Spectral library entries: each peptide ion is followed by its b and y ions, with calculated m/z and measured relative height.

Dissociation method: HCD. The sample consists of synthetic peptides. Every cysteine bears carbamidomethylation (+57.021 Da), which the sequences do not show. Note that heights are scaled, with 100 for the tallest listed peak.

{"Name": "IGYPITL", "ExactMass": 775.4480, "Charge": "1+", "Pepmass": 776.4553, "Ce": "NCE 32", "masses": [171.113, 233.150, 334.176, 346.234, 431.229, 443.286, 544.313, 606.350, 645.361], "heights": [3, 46, 21, 5, 38, 100, 7, 11, 4], "ion": ["b2", "y2", "b3", "y3", "b4", "y4", "b5", "y5", "b6"]}

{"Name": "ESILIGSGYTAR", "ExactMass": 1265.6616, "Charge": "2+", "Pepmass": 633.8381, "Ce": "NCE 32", "masses": [175.119, 217.082, 246.156, 330.166, 347.204, 443.250, 510.267, 567.289, 654.321, 711.342, 824.426, 937.510, 1050.594], "heights": [5, 12, 1, 33, 2, 12, 2, 8, 11, 100, 49, 24, 2], "ion": ["y1", "b2", "y2", "b3", "y3", "b4", "y4", "y5", "y6", "y7", "y8", "y9", "y10"]}

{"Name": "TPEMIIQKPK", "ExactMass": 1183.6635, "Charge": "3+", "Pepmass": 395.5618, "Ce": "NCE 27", "masses": [147.113, 199.108, 244.166, 307.205, 328.150, 372.261, 429.267, 459.191, 493.789, 500.319, 519.786, 542.315, 572.275, 613.403, 726.487, 857.528, 986.570], "heights": [79, 42, 85, 8, 25, 47, 15, 55, 25, 100, 6, 87, 49, 62, 34, 38, 8], "ion": ["y1", "b2", "y2", "y5²⁺", "b3", "y3", "y7²⁺", "b4", "y8²⁺", "y4", "b9²⁺", "y9²⁺", "b5", "y5", "y6", "y7", "y8"]}

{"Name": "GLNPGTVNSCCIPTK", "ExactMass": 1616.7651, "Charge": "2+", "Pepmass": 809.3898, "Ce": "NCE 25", "masses": [147.113, 171.113, 285.156, 345.213, 540.278, 639.346, 667.316, 724.337, 778.359, 865.391, 979.434, 1078.502, 1179.550, 1236.571, 1273.566, 1333.624], "heights": [1, 4, 6, 21, 2, 3, 100, 21, 3, 3, 15, 7, 4, 4, 6, 17], "ion": ["y1", "b2", "b3", "y3", "b6", "b7", "y12²⁺", "y13²⁺", "y6", "y7", "y8", "y9", "y10", "y11", "b12", "y12"]}

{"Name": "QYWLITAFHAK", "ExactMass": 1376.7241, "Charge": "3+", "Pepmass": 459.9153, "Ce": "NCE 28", "masses": [147.113, 218.150, 287.161, 292.129, 337.685, 355.209, 394.227, 450.769, 478.208, 502.277, 543.808, 591.293, 674.362, 787.446, 900.530], "heights": [14, 8, 3, 5, 24, 16, 11, 6, 19, 29, 4, 18, 100, 29, 10], "ion": ["y1", "y2", "y5²⁺", "b2", "y6²⁺", "y3", "y7²⁺", "y8²⁺", "b3", "y4", "y9²⁺", "b4", "y6", "y7", "y8"]}

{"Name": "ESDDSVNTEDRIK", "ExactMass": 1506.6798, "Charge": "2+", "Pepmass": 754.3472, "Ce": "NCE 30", "masses": [147.113, 217.082, 260.197, 332.109, 416.298, 438.233, 447.136, 487.767, 531.283, 534.168, 588.796, 624.752, 633.236, 646.310, 660.367, 689.826, 761.415, 875.458, 974.527, 1061.559, 1092.396, 1176.585, 1248.497, 1291.612, 1361.582], "heights": [11, 8, 5, 5, 25, 5, 10, 5, 25, 11, 27, 3, 5, 22, 21, 25, 38, 100, 32, 25, 2, 13, 6, 11, 6], "ion": ["y1", "b2", "y2", "b3", "y3", "y7²⁺", "b4", "y8²⁺", "y9²⁺", "b5", "y10²⁺", "b11²⁺", "b6", "y11²⁺", "y5", "y12²⁺", "y6", "y7", "y8", "y9", "b10", "y10", "b11", "y11", "b12"]}

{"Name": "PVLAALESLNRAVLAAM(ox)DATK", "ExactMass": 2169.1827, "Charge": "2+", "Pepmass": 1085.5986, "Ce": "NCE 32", "masses": [147.113, 197.128, 248.160, 310.213, 319.198, 381.250, 434.225, 452.287, 565.371, 581.260, 618.359, 652.297, 667.893, 694.413, 723.334, 724.435, 759.954, 781.445, 795.472, 803.417, 836.418, 894.529, 930.996, 935.487, 987.538, 1006.524, 1037.072, 1162.625, 1164.674, 1235.711, 1334.779, 1447.863, 1476.784, 1518.900, 1589.937, 1605.827, 1718.911, 1789.948, 1852.000, 1860.985], "heights": [26, 97, 56, 82, 88, 63, 48, 87, 30, 31, 36, 53, 29, 28, 46, 26, 19, 12, 18, 10, 45, 15, 10, 10, 27, 17, 10, 11, 15, 26, 100, 78, 25, 78, 51, 21, 16, 11, 19, 10], "ion": ["y1", "b2", "y2", "b3", "y3", "b4", "y4", "b5", "b6", "y5", "b12²⁺", "y6", "b13²⁺", "b7", "y7", "b14²⁺", "b15²⁺", "b8", "b16²⁺", "y15²⁺", "y8", "b9", "y18²⁺", "y9", "y19²⁺", "y10", "y20²⁺", "y11", "b11", "b12", "b13", "b14", "y14", "b15", "b16", "y15", "y16", "y17", "b18", "y18"]}